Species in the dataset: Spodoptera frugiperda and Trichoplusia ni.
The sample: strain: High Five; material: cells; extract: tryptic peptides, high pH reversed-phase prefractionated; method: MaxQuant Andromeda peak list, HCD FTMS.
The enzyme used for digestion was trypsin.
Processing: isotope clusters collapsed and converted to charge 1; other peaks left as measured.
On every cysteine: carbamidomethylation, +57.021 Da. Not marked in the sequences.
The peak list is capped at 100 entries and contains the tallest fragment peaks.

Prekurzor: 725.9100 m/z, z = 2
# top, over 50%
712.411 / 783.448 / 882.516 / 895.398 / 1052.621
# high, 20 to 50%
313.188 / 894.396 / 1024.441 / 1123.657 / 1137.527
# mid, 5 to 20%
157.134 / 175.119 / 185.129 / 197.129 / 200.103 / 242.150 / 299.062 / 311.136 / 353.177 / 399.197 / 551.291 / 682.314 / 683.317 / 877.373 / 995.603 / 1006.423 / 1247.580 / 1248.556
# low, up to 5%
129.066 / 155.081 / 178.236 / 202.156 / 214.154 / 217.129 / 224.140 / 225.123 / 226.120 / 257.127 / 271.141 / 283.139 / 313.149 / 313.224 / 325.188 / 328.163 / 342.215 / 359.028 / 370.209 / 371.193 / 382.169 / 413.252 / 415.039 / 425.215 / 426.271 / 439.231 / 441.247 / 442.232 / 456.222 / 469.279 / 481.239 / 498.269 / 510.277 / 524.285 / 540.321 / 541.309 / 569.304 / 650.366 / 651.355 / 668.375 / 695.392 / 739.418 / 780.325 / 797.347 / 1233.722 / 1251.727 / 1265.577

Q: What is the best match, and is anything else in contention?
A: GAAQAGLVAPGAAAAVR (near certain)

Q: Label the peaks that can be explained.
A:
m/z 783.45: y9
m/z 882.52: y10
m/z 712.41: y8
m/z 1052.62: y12
m/z 1123.66: y13
m/z 313.19: int AAAV
m/z 995.60: y11
m/z 200.10: b3
m/z 242.15: int AGL
m/z 175.12: y1
m/z 311.14: b4-NH3
m/z 551.29: b7-H2O
m/z 399.20: b5
m/z 439.23: int PGAAAA
m/z 328.16: b4
m/z 569.30: b7
m/z 271.14: int AAQ
m/z 541.31: y6-NH3
m/z 370.21: int QAGL
m/z 129.07: b2
m/z 668.38: b8
m/z 325.19: int VAPG
m/z 155.08: int PG
m/z 226.12: int APG
m/z 382.17: b5-NH3
m/z 651.36: b8-NH3
m/z 257.13: int QAG
m/z 1251.73: y14
m/z 650.37: b8-H2O
m/z 456.22: b6
m/z 695.39: y8-NH3
m/z 739.42: b9